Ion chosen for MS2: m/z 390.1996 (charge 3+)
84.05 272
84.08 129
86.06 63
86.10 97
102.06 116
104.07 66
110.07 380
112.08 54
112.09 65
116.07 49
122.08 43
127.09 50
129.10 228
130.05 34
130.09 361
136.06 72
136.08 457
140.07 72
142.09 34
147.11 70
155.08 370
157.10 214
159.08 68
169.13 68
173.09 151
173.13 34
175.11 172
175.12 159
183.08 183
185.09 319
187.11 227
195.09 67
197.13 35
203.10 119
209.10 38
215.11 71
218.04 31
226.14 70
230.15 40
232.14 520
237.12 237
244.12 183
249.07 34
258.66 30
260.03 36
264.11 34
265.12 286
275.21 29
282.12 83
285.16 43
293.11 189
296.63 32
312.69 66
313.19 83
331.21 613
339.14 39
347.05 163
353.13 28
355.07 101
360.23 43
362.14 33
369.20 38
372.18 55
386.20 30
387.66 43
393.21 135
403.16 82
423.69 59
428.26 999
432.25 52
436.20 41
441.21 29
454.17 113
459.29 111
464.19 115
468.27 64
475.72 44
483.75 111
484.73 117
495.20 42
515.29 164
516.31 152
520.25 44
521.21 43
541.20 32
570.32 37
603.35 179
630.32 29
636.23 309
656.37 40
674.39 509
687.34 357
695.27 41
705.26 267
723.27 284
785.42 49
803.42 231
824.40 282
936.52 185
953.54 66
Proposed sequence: TTYEASGPSKK [99%]
Modifications: none; Formula: C50H81N13O19; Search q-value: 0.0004; Precursor neutral mass: 1167.577 Da
Fragment matches: 147.11 y1 +K; 275.21 y2 +K; 459.29 y4 +PS; 230.15 y4^2; 516.31 y5 +G; 258.66 y5^2; 603.35 y6 +S; 674.39 y7 +A; 803.42 y8 +E; 483.75 y9^2 +Y; 203.10 b2 +TT; 495.20 b4 +YE; 129.10 y1-H2O; 130.09 y1-NH3; 656.37 y7-H2O; 785.42 y8-H2O; 393.21 y8-H2O^2; 185.09 b2-H2O; 175.11 a2; 313.19 int. PSK; 84.05 immonium E-H2O; 84.08 immonium K-NH3; 102.06 immonium E; 136.08 immonium Y

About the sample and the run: Sample origin: Homo sapiens. Recorded for this sample: extract: MHC class I immunoprecipitated peptides. The peptides were not produced by a protease digestion step. Note that the instrument was orbitrap.